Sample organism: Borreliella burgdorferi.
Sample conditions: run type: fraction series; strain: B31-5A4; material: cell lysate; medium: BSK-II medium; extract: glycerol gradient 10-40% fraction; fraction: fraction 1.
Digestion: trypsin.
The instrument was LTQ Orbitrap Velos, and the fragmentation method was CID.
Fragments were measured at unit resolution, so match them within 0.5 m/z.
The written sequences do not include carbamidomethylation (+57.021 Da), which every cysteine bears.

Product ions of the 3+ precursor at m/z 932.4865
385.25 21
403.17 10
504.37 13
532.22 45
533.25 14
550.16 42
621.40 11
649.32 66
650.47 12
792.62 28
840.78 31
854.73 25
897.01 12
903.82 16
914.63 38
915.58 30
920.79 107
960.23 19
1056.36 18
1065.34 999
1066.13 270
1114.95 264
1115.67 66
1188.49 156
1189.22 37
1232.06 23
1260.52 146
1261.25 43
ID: EFGSFVPILVLTTESEQSKVDEGRK
Chance of being right: 0.90
Chemical formula: C124H199N31O42 | Calculated mass: 2794.4389 Da | Explained intensity: 71% | Cleavages seen: 6 of 24 | From protein: Uncharacterized protein BB0570 (BB0570, Q0MYS3) | Taxon: Borreliella burgdorferi | Order taken from the database: E1-F2, P7-L11, T12-K25
Peak labels:
y(14)+++ 532.22
b(5)-H2O+ 550.16
b(6)-H2O+ 649.32
b(6)-H2O+ 13C 650.47
y(21)+++ 792.62
y(23)+++ 840.78
y(19)++ 1065.34
y(20)++ 1114.95
y(21)++ 1188.49
y(22)++ 1232.06
y(23)++ 1260.52